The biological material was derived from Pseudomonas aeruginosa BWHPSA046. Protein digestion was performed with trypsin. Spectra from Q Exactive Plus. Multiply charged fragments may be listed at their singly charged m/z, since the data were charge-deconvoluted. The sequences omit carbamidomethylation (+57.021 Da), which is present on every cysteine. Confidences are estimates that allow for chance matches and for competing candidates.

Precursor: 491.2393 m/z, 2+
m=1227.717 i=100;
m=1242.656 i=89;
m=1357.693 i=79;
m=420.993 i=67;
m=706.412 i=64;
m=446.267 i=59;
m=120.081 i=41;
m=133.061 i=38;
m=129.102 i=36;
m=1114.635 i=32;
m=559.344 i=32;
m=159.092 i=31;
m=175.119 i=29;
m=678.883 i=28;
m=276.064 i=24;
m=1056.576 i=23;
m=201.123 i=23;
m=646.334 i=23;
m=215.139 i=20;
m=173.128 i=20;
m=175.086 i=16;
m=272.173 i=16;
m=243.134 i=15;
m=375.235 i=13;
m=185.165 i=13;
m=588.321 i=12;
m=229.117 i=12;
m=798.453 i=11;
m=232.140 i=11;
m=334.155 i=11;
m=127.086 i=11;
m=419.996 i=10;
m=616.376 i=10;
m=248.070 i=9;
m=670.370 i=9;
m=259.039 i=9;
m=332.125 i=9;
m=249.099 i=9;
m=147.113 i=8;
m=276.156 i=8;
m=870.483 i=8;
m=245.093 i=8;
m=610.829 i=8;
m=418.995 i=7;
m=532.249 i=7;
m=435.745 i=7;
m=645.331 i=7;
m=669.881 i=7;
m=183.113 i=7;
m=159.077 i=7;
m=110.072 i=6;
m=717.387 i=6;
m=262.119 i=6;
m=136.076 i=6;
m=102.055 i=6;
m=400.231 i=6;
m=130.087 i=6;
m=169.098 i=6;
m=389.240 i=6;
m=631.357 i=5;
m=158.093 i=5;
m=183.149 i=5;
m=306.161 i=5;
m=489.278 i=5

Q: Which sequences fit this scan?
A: DCFLGLEK (99%)

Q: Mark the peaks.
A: y(1) 147.11, y(2) 276.16, y(3) 389.24, y(4) 446.27, y(5) 559.34, y(6) 706.41, b(2) 276.06, y(1)-H2O 129.10, y(1)-NH3 130.09, a(2) 248.07, immonium E 102.06, immonium F 120.08